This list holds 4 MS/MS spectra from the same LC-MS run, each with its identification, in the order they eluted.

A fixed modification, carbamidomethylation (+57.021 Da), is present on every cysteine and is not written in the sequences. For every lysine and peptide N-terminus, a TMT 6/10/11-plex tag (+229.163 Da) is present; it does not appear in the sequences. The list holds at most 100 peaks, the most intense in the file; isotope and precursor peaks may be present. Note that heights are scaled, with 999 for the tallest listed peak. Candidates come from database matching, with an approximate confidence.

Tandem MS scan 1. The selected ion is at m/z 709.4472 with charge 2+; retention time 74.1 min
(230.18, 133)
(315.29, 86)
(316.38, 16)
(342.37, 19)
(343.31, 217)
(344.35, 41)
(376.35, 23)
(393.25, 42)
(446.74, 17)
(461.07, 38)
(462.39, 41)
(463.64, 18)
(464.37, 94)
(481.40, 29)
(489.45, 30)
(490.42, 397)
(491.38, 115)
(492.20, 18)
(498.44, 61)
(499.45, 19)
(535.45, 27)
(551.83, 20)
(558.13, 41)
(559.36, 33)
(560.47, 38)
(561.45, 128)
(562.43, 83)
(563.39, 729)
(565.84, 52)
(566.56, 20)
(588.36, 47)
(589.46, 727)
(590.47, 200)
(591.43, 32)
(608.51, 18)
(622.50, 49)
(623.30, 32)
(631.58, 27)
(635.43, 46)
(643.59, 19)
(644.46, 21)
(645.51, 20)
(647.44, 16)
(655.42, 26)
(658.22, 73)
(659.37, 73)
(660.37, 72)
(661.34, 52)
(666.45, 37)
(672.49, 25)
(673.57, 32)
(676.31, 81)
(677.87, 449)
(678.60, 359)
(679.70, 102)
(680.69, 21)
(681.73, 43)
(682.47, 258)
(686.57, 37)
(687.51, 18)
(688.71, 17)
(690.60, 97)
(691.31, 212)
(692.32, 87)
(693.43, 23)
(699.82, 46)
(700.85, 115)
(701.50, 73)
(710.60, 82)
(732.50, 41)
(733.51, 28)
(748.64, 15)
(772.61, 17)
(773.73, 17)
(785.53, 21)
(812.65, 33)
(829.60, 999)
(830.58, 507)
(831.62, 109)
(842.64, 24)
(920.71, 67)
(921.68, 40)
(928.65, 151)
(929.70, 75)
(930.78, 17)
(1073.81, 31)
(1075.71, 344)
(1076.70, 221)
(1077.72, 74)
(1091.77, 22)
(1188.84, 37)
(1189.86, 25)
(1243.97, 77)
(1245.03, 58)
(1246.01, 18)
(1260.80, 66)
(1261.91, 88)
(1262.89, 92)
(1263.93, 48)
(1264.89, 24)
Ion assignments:
m/z 498.44: y4+
m/z 635.43: y5+ +H
m/z 732.50: y6+ +P
m/z 829.60: y7+ +P
m/z 928.65: y8+ +V
m/z 1075.71: y9+ +F
m/z 343.31: b1+ +I
m/z 490.42: b2+ +F
m/z 589.46: b3+ +V
m/z 686.57: b4+ +P
m/z 920.71: b6+ +PH
m/z 1243.97: b9+ +PLI
m/z 481.40: y4-NH3+
m/z 315.29: a1+
m/z 462.39: a2+
m/z 561.45: a3+
m/z 700.85: p-H2O++
m/z 491.38: b2+ isotope
m/z 499.45: y4+ isotope
m/z 590.47: b3+ isotope
m/z 687.51: b4+ isotope
m/z 830.58: y7+ isotope
m/z 921.68: b6+ isotope
m/z 929.70: y8+ isotope
m/z 1076.70: y9+ isotope
m/z 1245.03: b9+ isotope
Candidate: IFVPPHPLIR
Match probability: 0.99
Competing matches: nothing close
Modified residues: only the fixed ones; Theoretical neutral mass: 1416.8808 Da; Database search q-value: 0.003; From protein: Uracil phosphoribosyltransferase (upp, Q31MH4)

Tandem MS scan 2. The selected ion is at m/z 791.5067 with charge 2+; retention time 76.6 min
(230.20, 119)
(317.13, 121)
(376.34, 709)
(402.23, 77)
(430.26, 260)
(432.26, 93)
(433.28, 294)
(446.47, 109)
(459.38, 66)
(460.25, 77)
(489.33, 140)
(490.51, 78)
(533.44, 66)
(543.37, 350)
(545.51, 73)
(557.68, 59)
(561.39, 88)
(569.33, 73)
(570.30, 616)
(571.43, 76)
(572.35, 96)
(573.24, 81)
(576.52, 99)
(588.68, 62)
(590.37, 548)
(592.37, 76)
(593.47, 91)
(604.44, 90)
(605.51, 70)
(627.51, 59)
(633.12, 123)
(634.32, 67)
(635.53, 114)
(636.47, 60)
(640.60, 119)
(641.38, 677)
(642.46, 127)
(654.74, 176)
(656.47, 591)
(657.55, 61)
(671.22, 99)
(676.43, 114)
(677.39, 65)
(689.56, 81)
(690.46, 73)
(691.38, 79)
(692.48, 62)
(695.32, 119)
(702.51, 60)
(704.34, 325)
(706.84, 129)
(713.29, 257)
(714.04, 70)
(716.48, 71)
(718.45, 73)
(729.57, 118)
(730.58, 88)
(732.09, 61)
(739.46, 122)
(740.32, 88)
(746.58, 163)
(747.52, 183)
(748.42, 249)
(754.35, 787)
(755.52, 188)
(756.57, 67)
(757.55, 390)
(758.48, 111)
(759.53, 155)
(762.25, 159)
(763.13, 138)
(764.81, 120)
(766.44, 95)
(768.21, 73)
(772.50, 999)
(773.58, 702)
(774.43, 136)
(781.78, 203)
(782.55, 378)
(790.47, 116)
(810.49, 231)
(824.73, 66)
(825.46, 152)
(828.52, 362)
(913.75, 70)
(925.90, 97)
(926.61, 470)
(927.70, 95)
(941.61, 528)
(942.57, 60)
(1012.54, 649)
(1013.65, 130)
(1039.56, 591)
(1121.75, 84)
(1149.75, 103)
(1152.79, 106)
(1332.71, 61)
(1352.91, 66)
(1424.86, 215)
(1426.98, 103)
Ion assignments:
m/z 376.34: y1+ +K
m/z 433.28: y2+ +G
m/z 570.30: y3+ +H
m/z 641.38: y4+ +A
m/z 754.35: y5+ +I
m/z 825.46: y6+ +A
m/z 926.61: y7+ +T
m/z 1039.56: y8+ +L
m/z 1152.79: y9+ +I
m/z 317.13: b1+ +S
m/z 430.26: b2+ +L
m/z 543.37: b3+ +I
m/z 656.47: b4+ +L
m/z 757.55: b5+ +T
m/z 828.52: b6+ +A
m/z 941.61: b7+ +I
m/z 1012.54: b8+ +A
m/z 1149.75: b9+ +H
m/z 739.46: b5-H2O+
m/z 810.49: b6-H2O+
m/z 402.23: a2+
m/z 1121.75: a9+
m/z 782.55: p-H2O++
m/z 571.43: y3+ isotope
m/z 642.46: y4+ isotope
m/z 657.55: b4+ isotope
m/z 755.52: y5+ isotope
m/z 758.48: b5+ isotope
m/z 927.70: y7+ isotope
m/z 942.57: b7+ isotope
m/z 1013.65: b8+ isotope
Candidate: SLILTAIAHGK
Match probability: 0.99
Competing matches: nothing close
Modified residues: only the fixed ones; Theoretical neutral mass: 1581.0020 Da; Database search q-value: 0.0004

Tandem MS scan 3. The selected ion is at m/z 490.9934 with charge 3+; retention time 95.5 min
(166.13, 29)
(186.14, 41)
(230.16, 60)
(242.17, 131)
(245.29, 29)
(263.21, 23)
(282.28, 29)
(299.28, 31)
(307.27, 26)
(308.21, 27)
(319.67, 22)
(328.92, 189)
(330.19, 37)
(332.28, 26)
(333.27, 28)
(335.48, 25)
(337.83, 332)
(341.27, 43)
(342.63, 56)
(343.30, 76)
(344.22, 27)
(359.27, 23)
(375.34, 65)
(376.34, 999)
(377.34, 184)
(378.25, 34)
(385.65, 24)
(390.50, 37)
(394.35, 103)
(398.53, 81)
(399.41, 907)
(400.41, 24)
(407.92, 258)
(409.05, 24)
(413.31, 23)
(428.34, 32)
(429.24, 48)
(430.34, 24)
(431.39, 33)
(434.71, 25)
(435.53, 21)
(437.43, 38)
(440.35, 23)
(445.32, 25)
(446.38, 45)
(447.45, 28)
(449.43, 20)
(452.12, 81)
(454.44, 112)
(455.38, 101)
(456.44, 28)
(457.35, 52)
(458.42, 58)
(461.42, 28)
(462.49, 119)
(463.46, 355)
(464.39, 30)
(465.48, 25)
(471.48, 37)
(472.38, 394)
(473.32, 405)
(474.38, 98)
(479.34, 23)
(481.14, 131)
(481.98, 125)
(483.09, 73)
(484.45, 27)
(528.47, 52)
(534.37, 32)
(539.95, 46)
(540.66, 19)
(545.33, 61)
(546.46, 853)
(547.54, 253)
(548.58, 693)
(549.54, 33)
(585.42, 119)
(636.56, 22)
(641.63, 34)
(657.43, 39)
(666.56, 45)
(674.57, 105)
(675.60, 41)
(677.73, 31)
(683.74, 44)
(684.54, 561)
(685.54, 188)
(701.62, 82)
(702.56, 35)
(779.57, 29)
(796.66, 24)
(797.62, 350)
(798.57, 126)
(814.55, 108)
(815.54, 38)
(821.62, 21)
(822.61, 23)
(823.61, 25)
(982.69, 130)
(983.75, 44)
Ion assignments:
m/z 376.34: y1+ +K
m/z 546.46: y3+ +GL
m/z 674.57: y4+ +Q
m/z 337.83: y4++
m/z 394.35: y5++ +L
m/z 343.30: b1+ +I
m/z 585.42: b3+ +LE
m/z 684.54: b4+ +V
m/z 797.62: b5+ +L
m/z 399.41: b5++
m/z 463.46: b6++ +Q
m/z 982.69: b7+ +G
m/z 548.58: b8++ +L
m/z 472.38: y2-NH3+
m/z 528.47: y3-H2O+
m/z 454.44: b6-H2O++
m/z 377.34: y1+ isotope
m/z 547.54: y3+ isotope
m/z 675.60: y4+ isotope
m/z 685.54: b4+ isotope
m/z 798.57: b5+ isotope
m/z 983.75: b7+ isotope
Candidate: ILEVLQGLK
Match probability: 0.99
Competing matches: nothing close
Modified residues: only the fixed ones; Theoretical neutral mass: 1469.9587 Da; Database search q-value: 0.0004; From protein: Ferric uptake regulator, FUR family (Synpcc7942_0817, Q31Q20)

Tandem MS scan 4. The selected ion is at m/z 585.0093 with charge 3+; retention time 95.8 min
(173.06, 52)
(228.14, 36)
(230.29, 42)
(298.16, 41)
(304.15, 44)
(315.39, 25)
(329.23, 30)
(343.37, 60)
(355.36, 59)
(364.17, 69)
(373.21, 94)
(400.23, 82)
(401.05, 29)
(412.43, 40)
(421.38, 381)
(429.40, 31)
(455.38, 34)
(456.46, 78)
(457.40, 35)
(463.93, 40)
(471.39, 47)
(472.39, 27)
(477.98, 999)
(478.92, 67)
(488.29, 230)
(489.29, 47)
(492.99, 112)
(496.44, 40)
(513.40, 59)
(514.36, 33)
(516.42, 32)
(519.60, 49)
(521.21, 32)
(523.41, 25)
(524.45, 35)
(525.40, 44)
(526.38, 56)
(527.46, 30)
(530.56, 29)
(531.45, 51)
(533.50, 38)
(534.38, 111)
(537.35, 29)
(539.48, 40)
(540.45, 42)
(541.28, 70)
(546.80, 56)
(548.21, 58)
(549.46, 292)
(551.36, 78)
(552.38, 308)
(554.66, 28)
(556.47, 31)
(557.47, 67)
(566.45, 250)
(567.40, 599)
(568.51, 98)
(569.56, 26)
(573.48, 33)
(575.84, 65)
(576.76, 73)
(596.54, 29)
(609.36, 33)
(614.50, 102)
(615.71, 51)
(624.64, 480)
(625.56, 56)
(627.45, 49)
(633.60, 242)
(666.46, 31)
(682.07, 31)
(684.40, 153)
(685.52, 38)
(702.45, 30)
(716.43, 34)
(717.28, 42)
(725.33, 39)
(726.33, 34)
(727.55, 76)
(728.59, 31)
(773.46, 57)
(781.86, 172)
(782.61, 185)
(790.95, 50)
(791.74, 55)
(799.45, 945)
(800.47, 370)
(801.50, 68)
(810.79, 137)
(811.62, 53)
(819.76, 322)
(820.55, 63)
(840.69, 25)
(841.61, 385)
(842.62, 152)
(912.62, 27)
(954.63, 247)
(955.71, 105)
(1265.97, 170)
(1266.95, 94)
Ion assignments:
m/z 173.06: y2+ +GP
m/z 304.15: y3+ +M
m/z 488.29: y5+ +PS
m/z 702.45: y7+ +TL
m/z 799.45: y8+ +P
m/z 912.62: y9+ +L
m/z 513.40: b3+ +AVL
m/z 614.50: b4+ +T
m/z 727.55: b5+ +L
m/z 841.61: b6+ +N
m/z 421.38: b6++
m/z 954.63: b7+ +L
m/z 477.98: b7++
m/z 526.38: b8++ +P
m/z 1265.97: b10+ +TL
m/z 633.60: b10++
m/z 819.76: b14++
m/z 373.21: y4-H2O+
m/z 684.40: y7-H2O+
m/z 624.64: b10-H2O++
m/z 810.79: b14-H2O++
m/z 489.29: y5+ isotope
m/z 685.52: y7-H2O+ isotope
m/z 728.59: b5+ isotope
m/z 800.47: y8+ isotope
m/z 842.62: b6+ isotope
m/z 955.71: b7+ isotope
m/z 1266.95: b10+ isotope
Candidate: AVLTLNLPTLPSMGP
Match probability: 0.99
Competing matches: nothing close
Modified residues: only the fixed ones; Theoretical neutral mass: 1752.0058 Da; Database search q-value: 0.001

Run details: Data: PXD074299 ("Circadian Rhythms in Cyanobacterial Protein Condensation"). The sample was obtained from Synechococcus elongatus PCC 7942 = FACHB-805. Recorded for this sample: strain: PCC 7942; time: dusk; extract: soluble supernatant fraction. Protease for the digest: trypsin. Run on Orbitrap Fusion Lumos, fragmented with CID. Fragment masses are of low resolution, good to about 0.5 m/z.